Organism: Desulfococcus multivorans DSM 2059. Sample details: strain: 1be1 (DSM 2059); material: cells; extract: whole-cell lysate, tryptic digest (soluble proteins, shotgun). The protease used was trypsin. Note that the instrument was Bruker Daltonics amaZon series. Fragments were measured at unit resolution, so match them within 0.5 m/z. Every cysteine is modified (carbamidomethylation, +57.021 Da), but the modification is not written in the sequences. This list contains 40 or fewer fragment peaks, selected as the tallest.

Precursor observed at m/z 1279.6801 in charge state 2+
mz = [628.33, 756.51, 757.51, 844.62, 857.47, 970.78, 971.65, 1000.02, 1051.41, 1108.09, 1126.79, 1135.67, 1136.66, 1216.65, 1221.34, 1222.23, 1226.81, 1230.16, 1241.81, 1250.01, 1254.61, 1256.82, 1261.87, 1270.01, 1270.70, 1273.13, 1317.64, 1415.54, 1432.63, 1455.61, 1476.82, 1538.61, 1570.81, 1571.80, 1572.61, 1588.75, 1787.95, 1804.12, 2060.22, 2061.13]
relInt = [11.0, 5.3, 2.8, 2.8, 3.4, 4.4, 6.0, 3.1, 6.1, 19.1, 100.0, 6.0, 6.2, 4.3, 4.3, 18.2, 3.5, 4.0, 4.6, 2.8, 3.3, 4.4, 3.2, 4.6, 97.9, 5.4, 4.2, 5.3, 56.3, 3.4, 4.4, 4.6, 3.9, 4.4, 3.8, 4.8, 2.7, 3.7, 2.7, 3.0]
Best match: DLDSELLATEETDGVTLKKPIATV
P(correct): 90%
Could also be: none
Mods: none; Calculated monoisotopic mass: 2557.3374 Da; Mass error: +3.2 ppm; Matched intensity: 77%; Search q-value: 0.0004; Neutral mass: 2557.346 Da; Stretches of unproven order: L2-D3, S4-E5, L6-A8, T9-E11, G14-V15, T16-L17, K19-V24
Fragment assignments:
628.33	y6
756.51	y7
970.78	y9
1126.79	y11
1241.81	y12
1000.02	y19²⁺
1108.09	y21²⁺
1222.23	y23²⁺
857.47	b8
1216.65	b11
1317.64	b12
1432.63	b13
1588.75	b15
1570.81	b15-H2O
1270.70	prec-H2O²⁺
757.51	y7 isotope